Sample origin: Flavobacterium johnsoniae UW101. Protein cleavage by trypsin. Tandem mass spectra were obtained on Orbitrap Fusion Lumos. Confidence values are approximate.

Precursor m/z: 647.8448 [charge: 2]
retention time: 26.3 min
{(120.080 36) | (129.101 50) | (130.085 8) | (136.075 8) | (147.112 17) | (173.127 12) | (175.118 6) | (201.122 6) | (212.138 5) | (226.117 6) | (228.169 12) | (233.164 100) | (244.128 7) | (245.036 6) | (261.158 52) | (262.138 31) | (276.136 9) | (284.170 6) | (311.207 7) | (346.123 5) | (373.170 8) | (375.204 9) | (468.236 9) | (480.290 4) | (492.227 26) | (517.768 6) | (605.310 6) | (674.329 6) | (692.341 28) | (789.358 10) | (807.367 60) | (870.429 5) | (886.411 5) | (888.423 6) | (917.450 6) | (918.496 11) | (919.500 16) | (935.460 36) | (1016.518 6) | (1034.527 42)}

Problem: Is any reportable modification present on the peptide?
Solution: No reportable modification.

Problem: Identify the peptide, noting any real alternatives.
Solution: FIVKDSITEDK - 0.99

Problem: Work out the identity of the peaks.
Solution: immonium F at 120.080, y1-H2O at 129.101, y1-NH3 at 130.085, y1 at 147.112, int(SI-CO) at 173.127, int(SI) at 201.122, int(VK) at 228.169, a2 at 233.164, y2-H2O at 244.128, b2 at 261.158, y2 at 262.138, int(TED) at 346.123, y3-H2O at 373.170, y8^2+ at 468.236, y4 at 492.227, y9^2+ at 517.768, y5 at 605.310, y6-H2O at 674.329, y6 at 692.341, y7-H2O at 789.358, y7 at 807.367, y8-H2O at 917.450, y8 at 935.460, b9-NH3 at 1016.518, y9 at 1034.527

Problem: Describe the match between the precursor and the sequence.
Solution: Error -5.1 ppm vs. calculated m/z 647.8481.

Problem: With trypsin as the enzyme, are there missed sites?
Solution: After K4; 1 in total.

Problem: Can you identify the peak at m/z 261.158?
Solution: You are looking at b2 at m/z 261.158, which corresponds to the first 2 residues (FI), charge 1+.

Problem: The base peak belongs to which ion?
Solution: For m/z 233.164, the assignment is a2: the first 2 residues (FI), charge 1+, minus CO.